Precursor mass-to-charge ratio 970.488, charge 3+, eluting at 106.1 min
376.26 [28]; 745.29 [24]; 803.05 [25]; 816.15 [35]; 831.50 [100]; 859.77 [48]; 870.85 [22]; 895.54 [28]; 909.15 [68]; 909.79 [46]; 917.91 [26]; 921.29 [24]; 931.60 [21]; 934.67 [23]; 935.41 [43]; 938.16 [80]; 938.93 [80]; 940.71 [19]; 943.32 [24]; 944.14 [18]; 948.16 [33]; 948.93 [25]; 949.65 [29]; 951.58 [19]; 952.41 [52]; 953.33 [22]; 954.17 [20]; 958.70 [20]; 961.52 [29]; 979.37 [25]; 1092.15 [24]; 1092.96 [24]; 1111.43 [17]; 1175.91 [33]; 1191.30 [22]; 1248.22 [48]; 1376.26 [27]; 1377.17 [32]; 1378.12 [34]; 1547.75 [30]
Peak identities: 376.26 is y3, 745.29 is y7, 816.15 is y8, 979.37 is y9, 1191.30 is y11, 831.50 is y13^2, 1248.22 is b8, 859.77 is b10^2, 909.15 is b11^2, 1111.43 is b15^2, 952.41 is b6-H2O, 961.52 is y15-H2O^2 or y9-H2O
ID: [TMT6plex]-C[Carbamidomethyl]SSQYDYDK[TMT6plex]LVIYAGPNTNSR [fairly confident]
PTMs: a TMT 6/10/11-plex tag on the N-terminus, carbamidomethylation on C1 and a TMT 6/10/11-plex tag on K9
Molecular formula: C121[13C]8H199N31[15N]2O41S
Explained intensity: 37%
Backbone bonds with an ion: 8 of 20
Source protein: Probable E3 ubiquitin-protein ligase HECTD4 (HECTD4, Q9Y4D8)
Neutral mass: 2908.442 Da
Order not shown by the fragments: C1-D8, K9-L10, P16-T18, N19-R21

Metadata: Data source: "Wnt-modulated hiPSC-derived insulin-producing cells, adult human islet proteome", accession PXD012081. Sample from Homo sapiens. Sample conditions: run type: fraction series; material: hiPSC-derived pancreatic endocrine cells and adult pancreatic islets (mixed in TMT pool); extract: basic pH reversed-phase peptide fraction. The peptides come from proteins digested with trypsin. Spectra were recorded on Orbitrap Fusion using CID fragmentation. Fragment tolerance: 0.5 m/z.